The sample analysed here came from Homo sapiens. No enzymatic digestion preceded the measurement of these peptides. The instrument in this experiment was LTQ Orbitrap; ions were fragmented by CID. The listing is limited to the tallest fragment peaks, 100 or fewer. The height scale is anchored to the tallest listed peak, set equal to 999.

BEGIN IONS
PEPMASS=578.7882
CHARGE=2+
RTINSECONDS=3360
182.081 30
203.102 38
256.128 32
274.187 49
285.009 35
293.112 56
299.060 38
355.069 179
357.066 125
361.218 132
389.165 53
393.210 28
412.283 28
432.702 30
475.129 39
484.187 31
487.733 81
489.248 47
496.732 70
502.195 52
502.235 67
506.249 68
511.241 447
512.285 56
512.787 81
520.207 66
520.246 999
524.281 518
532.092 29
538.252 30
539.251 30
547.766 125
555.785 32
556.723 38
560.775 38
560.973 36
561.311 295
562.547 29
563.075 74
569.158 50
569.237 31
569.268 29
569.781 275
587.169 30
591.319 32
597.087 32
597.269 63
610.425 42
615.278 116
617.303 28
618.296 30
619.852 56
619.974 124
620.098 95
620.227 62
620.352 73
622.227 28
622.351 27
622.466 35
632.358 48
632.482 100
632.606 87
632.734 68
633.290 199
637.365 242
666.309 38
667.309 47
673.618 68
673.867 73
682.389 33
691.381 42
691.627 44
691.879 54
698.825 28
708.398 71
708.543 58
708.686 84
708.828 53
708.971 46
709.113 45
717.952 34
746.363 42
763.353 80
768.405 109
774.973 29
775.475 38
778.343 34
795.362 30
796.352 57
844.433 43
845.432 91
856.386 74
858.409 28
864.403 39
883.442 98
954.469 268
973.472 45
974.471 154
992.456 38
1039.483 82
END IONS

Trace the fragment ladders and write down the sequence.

The precursor sits at m/z 578.7882 with charge 2+, so the neutral mass is 1155.562 Da.

y ladder, starting at 19.018 for water plus a proton, read from the C-terminus:
y2 274.187: +255.169 = possibly R + V (order not shown)
y3 361.218: +87.031 = S
y4 524.281: +163.063 = Y
y5 637.365: +113.084 = L/I
y6 768.405: +131.040 = M
y 954.469: +186.064 = possibly W, or A + D, or E + G (order not shown)
Intact peptide (MH+) less the final y ion: 202.10 = maybe T + T

b series, read from the N-terminus, starting from a proton (1.007):
b2 203.102: +202.095 = possibly A + M, or C + V, or T + T (order not shown)
b 389.165: +186.063 = possibly W, or A + D, or E + G (order not shown)
b 520.207: +131.042 = M
b 633.290: +113.083 = L/I
b 796.352: +163.062 = Y
b 1039.483: +243.131 = possibly D + K, or R + S (order not shown)
Interval from the last b ion to the full peptide (MH+ less H2O): 99.08 = V

Joining the ladders at b 1039.483 and y 274.187: 156.09 = R

Putting the steps together: [202.095][186.063]MLYSRV. This is not a full sequence. Read L as L or I.

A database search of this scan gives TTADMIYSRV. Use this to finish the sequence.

202.095: TT, 202.095 by calculation
186.063: AD, 186.064 by calculation
The whole peptide comes to 1155.559 Da, against 1155.562 measured.

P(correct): 99%
Peaks accounted for:
| m/z | ion |
|---|---|
| 203.102 | b(2) |
| 256.128 | b(3)-H2O |
| 274.187 | y(2) |
| 361.218 | y(3) |
| 389.165 | b(4) |
| 502.195 | b(5)-H2O |
| 511.241 | b(9)-H2O 2+ |
| 520.207 | b(5) |
| 520.246 | b(9) 2+ |
| 524.281 | y(4) |
| 569.781 | precursor-H2O 2+ |
| 615.278 | b(6)-H2O |
| 633.290 | b(6) |
| 637.365 | y(5) |
| 768.405 | y(6) |
| 778.343 | b(7)-H2O |
| 796.352 | b(7) |
| 954.469 | y(8) |
| 1039.483 | b(9) |